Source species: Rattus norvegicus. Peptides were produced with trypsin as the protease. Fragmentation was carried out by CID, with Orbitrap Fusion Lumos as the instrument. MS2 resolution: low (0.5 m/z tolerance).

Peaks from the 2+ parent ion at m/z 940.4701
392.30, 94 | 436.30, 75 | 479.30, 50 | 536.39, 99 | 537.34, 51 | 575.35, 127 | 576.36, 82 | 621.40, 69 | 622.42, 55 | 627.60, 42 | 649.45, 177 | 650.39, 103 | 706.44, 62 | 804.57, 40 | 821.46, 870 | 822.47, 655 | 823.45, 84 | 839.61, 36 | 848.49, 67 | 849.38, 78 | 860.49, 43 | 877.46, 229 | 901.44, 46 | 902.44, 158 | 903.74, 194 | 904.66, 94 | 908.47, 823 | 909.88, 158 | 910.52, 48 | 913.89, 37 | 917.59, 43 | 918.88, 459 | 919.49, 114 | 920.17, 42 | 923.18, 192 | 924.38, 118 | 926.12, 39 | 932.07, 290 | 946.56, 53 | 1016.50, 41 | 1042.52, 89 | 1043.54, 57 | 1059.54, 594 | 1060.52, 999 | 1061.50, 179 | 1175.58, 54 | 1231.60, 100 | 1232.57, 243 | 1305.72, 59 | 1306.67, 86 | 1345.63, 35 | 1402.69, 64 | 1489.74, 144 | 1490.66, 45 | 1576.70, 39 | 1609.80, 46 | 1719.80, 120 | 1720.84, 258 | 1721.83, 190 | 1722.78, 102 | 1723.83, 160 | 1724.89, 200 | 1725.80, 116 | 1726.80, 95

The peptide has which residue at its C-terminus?
R, that is, arginine.

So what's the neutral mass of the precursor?
Subtract 1.00728 from the m/z and multiply the result by 2: 1878.926 Da.

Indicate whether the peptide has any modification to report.
Yes, the following: a TMTpro tag on the N-terminus.

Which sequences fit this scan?
#1 (+304.21)-SSGIGDNPGSETTTPR [99%]

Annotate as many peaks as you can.
y5 (575.35), y8 +GSE (848.49), y10 +NP (1059.54), y12 +GD (1231.60), b1 +(+304.21)-S (392.30), b2 +S (479.30), b3 +G (536.39), b4 +I (649.45), b5 +G (706.44), b6 +D (821.46), b11 (1305.72), y10-NH3 (1042.52), b7-H2O (917.59), b13-H2O (1489.74), a4 (621.40), y10-NH3 iso1 (1043.54)

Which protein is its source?
Lipopolysaccharide-responsive and beige-like anchor protein (Lrba, A0A0G2JYR4), residues 2695 to 2710.

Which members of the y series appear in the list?
y5, y8, y10 and y12.

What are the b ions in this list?
b1, b2, b3, b4, b5, b6 and b11.